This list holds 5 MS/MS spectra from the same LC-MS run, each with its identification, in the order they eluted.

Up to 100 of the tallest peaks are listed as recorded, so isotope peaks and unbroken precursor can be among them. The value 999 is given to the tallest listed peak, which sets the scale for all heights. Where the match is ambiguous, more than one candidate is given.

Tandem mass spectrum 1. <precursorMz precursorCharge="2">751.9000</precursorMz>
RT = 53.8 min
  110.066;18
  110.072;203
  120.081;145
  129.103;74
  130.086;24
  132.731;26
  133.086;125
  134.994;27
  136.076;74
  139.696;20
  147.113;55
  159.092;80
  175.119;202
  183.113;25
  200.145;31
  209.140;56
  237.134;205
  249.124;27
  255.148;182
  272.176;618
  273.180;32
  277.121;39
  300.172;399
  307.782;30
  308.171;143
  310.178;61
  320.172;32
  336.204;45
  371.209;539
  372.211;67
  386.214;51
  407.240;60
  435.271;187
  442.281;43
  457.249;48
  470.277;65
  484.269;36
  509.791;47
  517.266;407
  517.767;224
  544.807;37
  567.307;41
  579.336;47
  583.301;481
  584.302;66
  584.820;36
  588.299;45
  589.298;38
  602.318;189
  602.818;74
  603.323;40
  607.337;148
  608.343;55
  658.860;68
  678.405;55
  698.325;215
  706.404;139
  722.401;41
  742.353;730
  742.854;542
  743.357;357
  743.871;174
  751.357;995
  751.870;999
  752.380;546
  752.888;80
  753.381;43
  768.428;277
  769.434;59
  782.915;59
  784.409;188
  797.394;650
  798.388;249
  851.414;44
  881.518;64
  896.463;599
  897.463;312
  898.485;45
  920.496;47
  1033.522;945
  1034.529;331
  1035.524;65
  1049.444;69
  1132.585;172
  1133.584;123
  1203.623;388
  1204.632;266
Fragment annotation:
- 110.072: immonium H
- 120.081: immonium F
- 159.092: immonium W
- 175.119: y1
- 209.140: VH-CO internal
- 237.134: VH internal
- 272.176: a2
- 273.180: a2 13C
- 300.172: b2
- 308.171: AVH internal
- 336.204: VHV internal
- 371.209: b3
- 372.211: b3 13C
- 407.240: AVHV internal
- 435.271: VHVV internal
- 442.281: a4
- 470.277: b4
- 517.266: y8²⁺
- 517.767: y8²⁺ 13C
- 583.301: y4
- 584.302: y4 13C
- 602.318: y10²⁺
- 602.818: y10²⁺ 13C
- 603.323: y10²⁺ 13C2
- 607.337: b5
- 608.343: b5 13C
- 658.860: y11²⁺
- 678.405: a6
- 698.325: y5
- 706.404: b6
- 797.394: y6
- 896.463: y7
- 897.463: y7 13C
- 920.496: b8
- 1033.522: y8
- 1034.529: y8 13C
- 1035.524: y8 13C2
- 1132.585: y9
- 1133.584: y9 13C
- 1203.623: y10
- 1204.632: y10 13C
Candidates, best first:
* WIAVHVVDFFNR: 99%

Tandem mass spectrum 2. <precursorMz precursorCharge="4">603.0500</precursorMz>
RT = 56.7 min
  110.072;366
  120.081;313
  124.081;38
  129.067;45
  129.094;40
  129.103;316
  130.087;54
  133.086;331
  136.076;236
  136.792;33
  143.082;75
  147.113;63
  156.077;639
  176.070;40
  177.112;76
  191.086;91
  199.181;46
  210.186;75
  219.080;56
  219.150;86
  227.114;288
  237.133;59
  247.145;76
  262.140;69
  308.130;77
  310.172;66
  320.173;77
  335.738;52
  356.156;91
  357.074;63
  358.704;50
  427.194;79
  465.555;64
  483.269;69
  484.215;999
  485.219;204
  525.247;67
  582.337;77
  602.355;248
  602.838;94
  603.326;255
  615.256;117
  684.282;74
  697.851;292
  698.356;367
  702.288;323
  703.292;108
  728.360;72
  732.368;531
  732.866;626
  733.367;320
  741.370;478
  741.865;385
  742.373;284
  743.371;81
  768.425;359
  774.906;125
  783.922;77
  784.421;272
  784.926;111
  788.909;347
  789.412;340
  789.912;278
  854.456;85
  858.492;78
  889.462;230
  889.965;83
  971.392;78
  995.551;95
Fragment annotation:
- 110.072: immonium H
- 120.081: immonium F
- 129.067: GA internal
- 136.076: immonium Y
- 156.077: y1
- 191.086: SM-CO internal
- 219.080: SM internal
- 219.150: a2
- 227.114: y2
- 237.133: VH internal
- 247.145: b2
- 308.130: y6²⁺
- 356.156: y3
- 427.194: y4
- 483.269: b4
- 484.215: y5
- 485.219: y5 13C
- 582.337: b5
- 615.256: y6
- 684.282: y7-H2O
- 697.851: b11²⁺
- 698.356: b11²⁺ 13C
- 702.288: y7
- 703.292: y7 13C
- 728.360: b19³⁺
- 732.368: b12-H2O²⁺
- 732.866: b12-H2O²⁺ 13C
- 733.367: b12-H2O²⁺ 13C2
- 741.370: b12²⁺
- 741.865: b12²⁺ 13C
- 742.373: b12²⁺ 13C2
- 788.909: b13-H2O²⁺
- 789.412: b13-H2O²⁺ 13C
- 789.912: b13-H2O²⁺ 13C2
- 854.456: b14²⁺
- 858.492: b7
- 995.551: b8
Candidates, best first:
* VFVHVYIHHFDSILSMGAEAH: 99%

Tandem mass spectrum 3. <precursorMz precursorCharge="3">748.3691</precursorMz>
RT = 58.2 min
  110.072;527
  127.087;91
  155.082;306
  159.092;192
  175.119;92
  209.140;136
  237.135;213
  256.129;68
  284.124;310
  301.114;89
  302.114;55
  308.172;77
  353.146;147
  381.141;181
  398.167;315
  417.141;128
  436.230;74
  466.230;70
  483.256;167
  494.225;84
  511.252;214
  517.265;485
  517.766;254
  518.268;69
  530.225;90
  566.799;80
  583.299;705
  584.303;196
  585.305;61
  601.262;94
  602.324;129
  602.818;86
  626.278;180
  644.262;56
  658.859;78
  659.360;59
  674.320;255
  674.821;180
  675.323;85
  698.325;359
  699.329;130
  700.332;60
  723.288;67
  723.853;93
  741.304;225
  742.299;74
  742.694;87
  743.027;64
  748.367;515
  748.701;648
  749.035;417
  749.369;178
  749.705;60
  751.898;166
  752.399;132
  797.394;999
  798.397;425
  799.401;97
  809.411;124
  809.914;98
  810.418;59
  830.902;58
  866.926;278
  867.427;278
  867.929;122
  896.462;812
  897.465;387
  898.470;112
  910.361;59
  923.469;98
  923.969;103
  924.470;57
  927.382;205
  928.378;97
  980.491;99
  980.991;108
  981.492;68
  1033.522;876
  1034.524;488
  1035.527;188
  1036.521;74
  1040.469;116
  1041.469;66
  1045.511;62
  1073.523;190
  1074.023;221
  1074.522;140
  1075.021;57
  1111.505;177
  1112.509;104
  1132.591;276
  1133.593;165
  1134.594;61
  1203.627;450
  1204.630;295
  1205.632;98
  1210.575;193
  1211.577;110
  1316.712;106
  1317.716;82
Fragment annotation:
- 110.072: immonium H
- 127.087: a2
- 155.082: b2
- 159.092: immonium W
- 175.119: y1
- 209.140: VH-CO internal
- 237.135: VH internal
- 256.129: a3
- 284.124: b3
- 301.114: GEN internal
- 302.114: DW internal
- 308.172: AVH internal
- 381.141: b4-NH3
- 398.167: b4
- 417.141: DDW internal
- 436.230: y3
- 483.256: a5
- 494.225: b5-NH3
- 511.252: b5
- 517.265: y8²⁺
- 517.766: y8²⁺ 13C
- 518.268: y8²⁺ 13C2
- 530.225: IDDW internal
- 566.799: y9²⁺
- 583.299: y4
- 584.303: y4 13C
- 585.305: y4 13C2
- 626.278: b6
- 658.859: y11²⁺
- 659.360: y11²⁺ 13C
- 674.320: b12²⁺
- 674.821: b12²⁺ 13C
- 675.323: b12²⁺ 13C2
- 698.325: y5
- 699.329: y5 13C
- 700.332: y5 13C2
- 723.288: b7-H2O
- 723.853: b13²⁺
- 741.304: b7
- 742.694: p-NH3³⁺
- 743.027: p-NH3³⁺ 13C
- 748.367: p³⁺
- 748.701: p³⁺ 13C
- 749.035: p³⁺ 13C2
- 749.369: p³⁺ 13C3
- 751.898: y12²⁺
- 752.399: y12²⁺ 13C
- 797.394: y6
- 798.397: y6 13C
- 799.401: y6 13C2
- 809.411: y13²⁺
- 809.914: y13²⁺ 13C
- 810.418: y13²⁺ 13C2
- 830.902: b15²⁺
- 866.926: y14²⁺
- 867.427: y14²⁺ 13C
- 867.929: y14²⁺ 13C2
- 896.462: y7
- 897.465: y7 13C
- 898.470: y7 13C2
- 910.361: b8-NH3
- 923.469: y15²⁺
- 923.969: y15²⁺ 13C
- 924.470: y15²⁺ 13C2
- 927.382: b8
- 928.378: b8 13C
- 980.491: y16²⁺
- 980.991: y16²⁺ 13C
- 981.492: y16²⁺ 13C2
- 1033.522: y8
- 1034.524: y8 13C
- 1035.527: y8 13C2
- 1036.521: y8 13C3
- 1040.469: b9
- 1041.469: b9 13C
- 1073.523: y18²⁺
- 1074.023: y18²⁺ 13C
- 1074.522: y18²⁺ 13C2
- 1075.021: y18²⁺ 13C3
- 1111.505: b10
- 1112.509: b10 13C
- 1132.591: y9
- 1133.593: y9 13C
- 1134.594: y9 13C2
- 1203.627: y10
- 1204.630: y10 13C
- 1205.632: y10 13C2
- 1210.575: b11
- 1211.577: b11 13C
- 1316.712: y11
- 1317.716: y11 13C
Candidates, best first:
* PGENIDDWIAVHVVDFFNR: 99%

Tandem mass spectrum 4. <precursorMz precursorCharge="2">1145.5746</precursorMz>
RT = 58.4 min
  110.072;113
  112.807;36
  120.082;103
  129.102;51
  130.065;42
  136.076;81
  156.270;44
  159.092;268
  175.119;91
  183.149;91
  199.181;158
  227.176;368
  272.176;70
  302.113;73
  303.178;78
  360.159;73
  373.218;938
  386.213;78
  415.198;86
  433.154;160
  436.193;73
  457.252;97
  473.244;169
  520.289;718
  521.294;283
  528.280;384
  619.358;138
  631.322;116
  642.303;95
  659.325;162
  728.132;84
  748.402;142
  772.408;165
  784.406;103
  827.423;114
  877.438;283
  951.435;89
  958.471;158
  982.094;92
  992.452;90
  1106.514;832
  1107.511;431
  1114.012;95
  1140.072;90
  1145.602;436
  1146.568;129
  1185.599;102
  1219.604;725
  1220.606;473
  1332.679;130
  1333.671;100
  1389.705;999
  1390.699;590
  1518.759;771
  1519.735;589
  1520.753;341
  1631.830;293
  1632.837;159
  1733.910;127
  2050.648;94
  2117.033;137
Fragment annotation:
- 120.082: immonium F
- 159.092: immonium W
- 175.119: y1
- 199.181: a2
- 227.176: b2
- 302.113: DW internal
- 360.159: LMD internal
- 373.218: y3
- 415.198: DWI internal
- 433.154: MDW internal
- 473.244: b4
- 520.289: y4
- 521.294: y4 13C
- 619.358: y5
- 659.325: b5
- 748.402: y6
- 772.408: b6
- 877.438: y7
- 958.471: b8
- 1106.514: y9
- 1107.511: y9 13C
- 1219.604: y10
- 1220.606: y10 13C
- 1332.679: y11
- 1333.671: y11 13C
- 1389.705: y12
- 1390.699: y12 13C
- 1518.759: y13
- 1631.830: y14
- 1632.837: y14 13C
Candidates, best first:
* LLMDWIEGLINDEEVFPTR: 99%

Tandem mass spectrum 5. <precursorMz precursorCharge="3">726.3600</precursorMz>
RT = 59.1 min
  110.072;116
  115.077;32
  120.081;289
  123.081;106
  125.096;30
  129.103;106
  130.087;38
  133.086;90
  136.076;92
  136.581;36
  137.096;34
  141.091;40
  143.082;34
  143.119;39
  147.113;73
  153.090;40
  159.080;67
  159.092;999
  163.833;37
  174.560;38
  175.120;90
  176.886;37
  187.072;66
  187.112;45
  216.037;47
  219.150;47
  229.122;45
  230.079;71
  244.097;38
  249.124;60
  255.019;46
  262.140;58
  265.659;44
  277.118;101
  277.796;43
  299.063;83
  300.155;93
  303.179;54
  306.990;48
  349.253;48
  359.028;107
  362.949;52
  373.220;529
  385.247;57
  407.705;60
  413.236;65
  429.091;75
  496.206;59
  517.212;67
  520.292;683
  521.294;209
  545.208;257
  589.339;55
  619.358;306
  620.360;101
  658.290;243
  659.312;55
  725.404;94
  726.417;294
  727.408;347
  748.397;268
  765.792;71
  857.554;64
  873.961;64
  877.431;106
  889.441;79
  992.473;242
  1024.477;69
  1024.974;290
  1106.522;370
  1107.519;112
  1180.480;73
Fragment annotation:
- 120.081: immonium F
- 159.092: immonium W
- 175.120: y1
- 187.072: EG internal
- 187.112: y3²⁺
- 230.079: ND internal
- 300.155: IEG internal
- 373.220: y3
- 520.292: y4
- 521.294: y4 13C
- 619.358: y5
- 620.360: y5 13C
- 659.312: b5
- 748.397: y6
- 877.431: y7
- 992.473: y8
- 1106.522: y9
- 1107.519: y9 13C
Candidates, best first:
* LMDWIEGLINDEEVFPTR: 99%

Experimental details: The sample derives from Homo sapiens. The method of fragmentation was HCD.